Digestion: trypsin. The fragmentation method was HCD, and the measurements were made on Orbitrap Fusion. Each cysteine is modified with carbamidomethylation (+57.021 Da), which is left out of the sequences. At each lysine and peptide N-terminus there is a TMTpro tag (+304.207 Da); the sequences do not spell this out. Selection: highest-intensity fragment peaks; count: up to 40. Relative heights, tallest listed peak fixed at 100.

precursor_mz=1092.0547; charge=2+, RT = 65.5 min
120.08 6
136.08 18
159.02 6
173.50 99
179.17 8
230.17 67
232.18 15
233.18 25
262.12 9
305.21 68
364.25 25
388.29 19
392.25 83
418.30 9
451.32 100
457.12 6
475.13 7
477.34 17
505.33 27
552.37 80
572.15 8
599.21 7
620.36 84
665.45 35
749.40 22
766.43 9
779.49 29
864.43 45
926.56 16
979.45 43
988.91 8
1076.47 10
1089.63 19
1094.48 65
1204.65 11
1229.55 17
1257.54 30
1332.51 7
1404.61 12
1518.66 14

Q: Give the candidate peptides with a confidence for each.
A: SIDEDDDYFNLTK 99%

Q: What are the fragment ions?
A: imm(F) (120.08), imm(Y) (136.08), internal FN (262.12), cleaved tag (305.21), a1 (364.25), b1 (392.25), y1 (451.32), internal DEDD (475.13), a2 (477.34), b2 (505.33), y2 (552.37), b3 (620.36), y3 (665.45), b4 (749.40), y4 (779.49), b5 (864.43), y5 (926.56), b6 (979.45), b7-H2O (1076.47), y6 (1089.63), b7 (1094.48), y7 (1204.65), a8 (1229.55), b8 (1257.54), b9 (1404.61), b10 (1518.66)

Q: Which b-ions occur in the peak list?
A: b1, b2, b3, b4, b5, b6, b7, b8, b9 and b10.

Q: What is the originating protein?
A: Serine/threonine-protein phosphatase CPPED1 (Cpped1, Q66H71), residues 212 to 224.

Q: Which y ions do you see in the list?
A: y1, y2, y3, y4, y5, y6 and y7.